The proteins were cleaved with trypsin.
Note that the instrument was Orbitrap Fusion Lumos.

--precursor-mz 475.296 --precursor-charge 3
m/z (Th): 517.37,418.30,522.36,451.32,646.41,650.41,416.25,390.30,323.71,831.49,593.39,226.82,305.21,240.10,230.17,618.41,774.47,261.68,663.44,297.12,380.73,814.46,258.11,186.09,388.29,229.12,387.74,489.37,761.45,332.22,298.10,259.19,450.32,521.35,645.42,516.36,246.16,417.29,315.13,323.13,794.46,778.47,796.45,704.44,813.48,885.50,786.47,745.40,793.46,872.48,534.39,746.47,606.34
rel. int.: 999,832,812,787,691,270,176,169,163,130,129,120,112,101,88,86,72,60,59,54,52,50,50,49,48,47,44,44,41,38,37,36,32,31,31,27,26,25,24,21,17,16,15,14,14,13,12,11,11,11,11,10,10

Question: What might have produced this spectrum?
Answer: {"(+304.21)-IVEQGAAK(+304.21)": "99%"}

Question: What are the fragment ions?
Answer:
  186.09 internal-QG
  229.12 internal-VE
  240.10 internal-EQ-H2O
  258.11 internal-EQ
  261.68 y2^2
  297.12 internal-EQG-H2O
  305.21 tag ion
  315.13 internal-EQG
  390.30 a1
  418.30 b1
  451.32 y1
  489.37 a2
  517.37 b2
  522.36 y2
  593.39 y3
  618.41 a3
  646.41 b3
  650.41 y4
  746.47 a4
  761.45 y5-NH3
  774.47 b4
  778.47 y5
  813.48 b5-H2O
  814.46 b5-NH3
  831.49 b5
  885.50 b6-NH3

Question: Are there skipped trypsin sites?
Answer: The peptide contains none.

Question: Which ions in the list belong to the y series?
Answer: y1, y2, y3, y4 and y5.